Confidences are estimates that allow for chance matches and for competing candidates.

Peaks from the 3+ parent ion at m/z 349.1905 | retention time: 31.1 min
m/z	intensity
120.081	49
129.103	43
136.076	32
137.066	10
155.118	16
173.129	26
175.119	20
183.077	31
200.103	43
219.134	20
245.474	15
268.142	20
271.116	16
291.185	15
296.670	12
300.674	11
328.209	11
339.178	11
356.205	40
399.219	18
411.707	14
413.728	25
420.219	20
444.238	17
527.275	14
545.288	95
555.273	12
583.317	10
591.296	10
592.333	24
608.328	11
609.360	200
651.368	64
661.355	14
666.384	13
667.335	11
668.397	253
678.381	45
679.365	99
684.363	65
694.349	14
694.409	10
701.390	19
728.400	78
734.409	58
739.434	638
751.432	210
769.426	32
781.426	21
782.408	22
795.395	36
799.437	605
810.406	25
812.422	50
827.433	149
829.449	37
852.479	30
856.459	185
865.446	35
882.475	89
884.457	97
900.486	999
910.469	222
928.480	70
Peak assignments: y2 at 219.134, b2 at 200.103, b3 at 356.205, b5 at 609.360, b7 at 827.433, b8 at 928.480, b2-NH3 at 183.077, b3-NH3 at 339.178, b5-NH3 at 592.333, b5-NH3^2 at 296.670, b6-H2O at 678.381, b6-NH3 at 679.365, b7-NH3 at 810.406, b8-H2O at 910.469, a3 at 328.209, a7 at 799.437, a8 at 900.486
Match: AQRPRSMTV (confidence 99%)
Molecular formula: C42H76N16O13S | Intensity explained: 50% | Cleavages seen: 5 of 8 | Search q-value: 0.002 | Protein: Protein MTSS 1 (MTSS1, O43312) | Position in protein: 455-463

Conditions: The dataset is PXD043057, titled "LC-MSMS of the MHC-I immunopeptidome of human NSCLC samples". Organism(s): Homo sapiens. Experimental condition: material: lung tumor tissue; clinical group: non-small cell lung carcinoma; extract: MHC class I immunoprecipitation (W6/32), eluted peptides. Digestion protocol: none (no protease). Which instrument? orbitrap.